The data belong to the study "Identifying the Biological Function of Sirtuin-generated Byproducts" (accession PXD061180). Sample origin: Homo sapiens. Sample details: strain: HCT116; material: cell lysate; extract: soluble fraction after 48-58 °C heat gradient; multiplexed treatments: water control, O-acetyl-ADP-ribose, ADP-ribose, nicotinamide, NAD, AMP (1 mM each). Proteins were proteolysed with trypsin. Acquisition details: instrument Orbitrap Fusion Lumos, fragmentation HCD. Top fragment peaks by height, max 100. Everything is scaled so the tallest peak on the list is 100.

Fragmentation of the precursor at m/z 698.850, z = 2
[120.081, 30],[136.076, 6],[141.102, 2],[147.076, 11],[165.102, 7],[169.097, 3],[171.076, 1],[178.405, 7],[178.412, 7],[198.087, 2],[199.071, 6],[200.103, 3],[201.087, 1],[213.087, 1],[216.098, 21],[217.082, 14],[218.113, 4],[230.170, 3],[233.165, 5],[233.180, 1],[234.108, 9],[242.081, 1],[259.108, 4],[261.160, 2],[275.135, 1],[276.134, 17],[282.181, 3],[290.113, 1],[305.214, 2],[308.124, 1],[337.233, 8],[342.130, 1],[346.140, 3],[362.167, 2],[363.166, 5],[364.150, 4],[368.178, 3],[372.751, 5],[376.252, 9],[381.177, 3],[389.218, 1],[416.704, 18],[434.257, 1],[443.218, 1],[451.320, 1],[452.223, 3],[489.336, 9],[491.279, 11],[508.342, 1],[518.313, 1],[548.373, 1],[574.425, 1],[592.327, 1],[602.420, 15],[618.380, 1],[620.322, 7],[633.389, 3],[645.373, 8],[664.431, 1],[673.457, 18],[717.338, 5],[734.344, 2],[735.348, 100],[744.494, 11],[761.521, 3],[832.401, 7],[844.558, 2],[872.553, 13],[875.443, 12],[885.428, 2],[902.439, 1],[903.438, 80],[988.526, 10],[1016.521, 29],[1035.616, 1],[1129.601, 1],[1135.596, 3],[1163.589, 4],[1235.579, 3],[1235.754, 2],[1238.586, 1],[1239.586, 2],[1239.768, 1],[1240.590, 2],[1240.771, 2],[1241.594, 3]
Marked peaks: 120.081 -> imm(F) | 141.102 -> internal PA-CO | 169.097 -> internal PA | 213.087 -> internal DP | 216.098 -> y2-H2O | 217.082 -> y2-NH3 | 233.165 -> internal LF-CO | 234.108 -> y2 | 261.160 -> internal LF | 276.134 -> internal FQ | 282.181 -> internal PAL | 305.214 -> whole tag | 342.130 -> internal EDP | 363.166 -> y3-H2O | 364.150 -> y3-NH3 | 376.252 -> b1 | 381.177 -> y3 | 389.218 -> internal LFQ | 491.279 -> b2 | 592.327 -> a3 | 620.322 -> b3 | 717.338 -> b4-H2O | 735.348 -> b4 | 832.401 -> b5 | 875.443 -> a6 | 885.428 -> b6-H2O | 903.438 -> b6 | 988.526 -> a7 | 1016.521 -> b7 | 1135.596 -> a8 | 1163.589 -> b8
Proposed sequence: [TMTpro]-ADEDPALFQS
ID confidence: 99%
Alternative assignments: none
Mods: a TMTpro tag on the N-terminus
Elemental formula: C55[13C]7H94N12[15N]2O22
Theoretical neutral mass: 1395.6843 Da
Share of listed intensity explained: 64%
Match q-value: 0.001
Taxon: Homo sapiens
Neutral mass: 1395.685 Da
Cleavage: one end was not made by the enzyme